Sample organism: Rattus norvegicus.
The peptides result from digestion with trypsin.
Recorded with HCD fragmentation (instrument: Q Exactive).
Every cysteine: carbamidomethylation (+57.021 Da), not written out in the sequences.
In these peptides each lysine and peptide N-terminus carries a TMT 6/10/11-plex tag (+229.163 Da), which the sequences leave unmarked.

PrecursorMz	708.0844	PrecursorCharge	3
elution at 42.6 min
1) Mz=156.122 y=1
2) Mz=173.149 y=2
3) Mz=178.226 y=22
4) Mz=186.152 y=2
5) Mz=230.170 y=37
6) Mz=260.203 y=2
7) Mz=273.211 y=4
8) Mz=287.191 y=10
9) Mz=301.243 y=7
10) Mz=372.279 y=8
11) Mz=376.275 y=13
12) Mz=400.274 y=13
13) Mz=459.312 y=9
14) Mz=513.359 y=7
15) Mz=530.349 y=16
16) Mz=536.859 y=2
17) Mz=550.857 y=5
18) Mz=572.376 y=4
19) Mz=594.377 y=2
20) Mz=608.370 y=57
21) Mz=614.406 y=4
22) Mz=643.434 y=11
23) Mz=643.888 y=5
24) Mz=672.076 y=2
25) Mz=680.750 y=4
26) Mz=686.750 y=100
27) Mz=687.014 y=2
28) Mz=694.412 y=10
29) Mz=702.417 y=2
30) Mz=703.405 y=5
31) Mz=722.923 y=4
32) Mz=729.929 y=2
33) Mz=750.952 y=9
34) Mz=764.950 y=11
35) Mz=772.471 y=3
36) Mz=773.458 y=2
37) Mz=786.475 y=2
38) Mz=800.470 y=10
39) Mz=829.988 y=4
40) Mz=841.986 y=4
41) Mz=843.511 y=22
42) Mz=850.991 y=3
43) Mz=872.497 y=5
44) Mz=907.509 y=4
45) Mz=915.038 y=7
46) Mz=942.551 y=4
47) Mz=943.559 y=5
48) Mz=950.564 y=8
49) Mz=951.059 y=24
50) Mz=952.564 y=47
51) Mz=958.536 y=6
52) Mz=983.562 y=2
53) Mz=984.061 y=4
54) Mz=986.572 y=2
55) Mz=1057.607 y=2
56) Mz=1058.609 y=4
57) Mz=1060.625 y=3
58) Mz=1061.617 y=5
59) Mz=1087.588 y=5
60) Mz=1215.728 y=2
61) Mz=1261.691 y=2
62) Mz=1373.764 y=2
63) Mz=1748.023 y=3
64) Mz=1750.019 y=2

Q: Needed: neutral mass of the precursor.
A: It comes to 2121.231 Da, via (m/z − 1.00728) × 3.

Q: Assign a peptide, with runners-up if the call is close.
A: {"GILTKEDAELAM[Oxidation]K": "confident"}

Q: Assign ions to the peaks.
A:
686.75	p-64^3+
608.37	b7^2+
230.17	whole tag
843.51	y6-64
530.35	y3-64
376.28	y1
400.27	b2
764.95	b10^2+
643.43	y4-64
800.47	b11^2+
287.19	b1
459.31	y2-64
372.28	a2
513.36	b3
958.54	y7-64
550.86	b6^2+
643.89	b8^2+
1061.62	p^2+
1087.59	y8-64
614.41	b4
907.51	y6
772.47	y5-64
1215.73	b7

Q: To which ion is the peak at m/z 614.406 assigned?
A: m/z 614.406 is due to b4, that is, the first 4 residues (GILT), charge 1+.